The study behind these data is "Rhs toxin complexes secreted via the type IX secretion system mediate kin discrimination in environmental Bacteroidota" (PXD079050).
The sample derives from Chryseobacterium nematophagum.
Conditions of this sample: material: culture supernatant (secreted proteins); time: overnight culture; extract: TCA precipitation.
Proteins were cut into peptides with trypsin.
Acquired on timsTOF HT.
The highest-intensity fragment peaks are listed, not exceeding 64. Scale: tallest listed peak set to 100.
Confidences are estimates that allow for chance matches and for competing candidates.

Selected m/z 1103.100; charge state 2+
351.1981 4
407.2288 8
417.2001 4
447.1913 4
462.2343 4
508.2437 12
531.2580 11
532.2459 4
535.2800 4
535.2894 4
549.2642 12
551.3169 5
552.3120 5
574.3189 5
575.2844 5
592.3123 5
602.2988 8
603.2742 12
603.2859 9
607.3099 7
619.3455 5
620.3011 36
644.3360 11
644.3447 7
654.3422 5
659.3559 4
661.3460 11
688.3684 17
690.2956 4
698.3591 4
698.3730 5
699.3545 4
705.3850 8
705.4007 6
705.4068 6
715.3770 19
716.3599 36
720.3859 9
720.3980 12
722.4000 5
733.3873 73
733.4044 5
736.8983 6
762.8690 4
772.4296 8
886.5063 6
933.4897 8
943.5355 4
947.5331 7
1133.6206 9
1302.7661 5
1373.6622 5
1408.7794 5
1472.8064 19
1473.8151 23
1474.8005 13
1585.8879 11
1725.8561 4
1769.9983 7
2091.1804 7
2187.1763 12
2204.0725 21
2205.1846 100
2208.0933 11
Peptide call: ASLYNALPLESVQVLVDVM[Oxidation]K
Posterior probability: 99%
Explained intensity: 63%
Bond coverage: 10 of 19
Taxon: Chryseobacterium nematophagum
Neutral mass: 2204.185 Da
Order not fixed by the main ion series: A1-N5, S11-V12, Q13-V14, D17-K20
Identified fragments: 508.2437 [y4]; 607.3099 [y5]; 720.3980 [y6]; 947.5331 [y8]; 1133.6206 [y10]; 688.3684 [y12++]; 1472.8064 [y13]; 736.8983 [y13++]; 1585.8879 [y14]; 549.2642 [b5]; 620.3011 [b6]; 733.3873 [b7]; 943.5355 [b9]; 531.2580 [b5-H2O]; 532.2459 [b5-NH3]; 602.2988 [b6-H2O]; 603.2742 [b6-NH3]; 715.3770 [b7-H2O]; 716.3599 [b7-NH3]; 592.3123 [a6]; 2205.1846 [p]; 462.2343 [int LYNA]; 654.3422 [int PLESVQ]; 1473.8151 [y13 13C]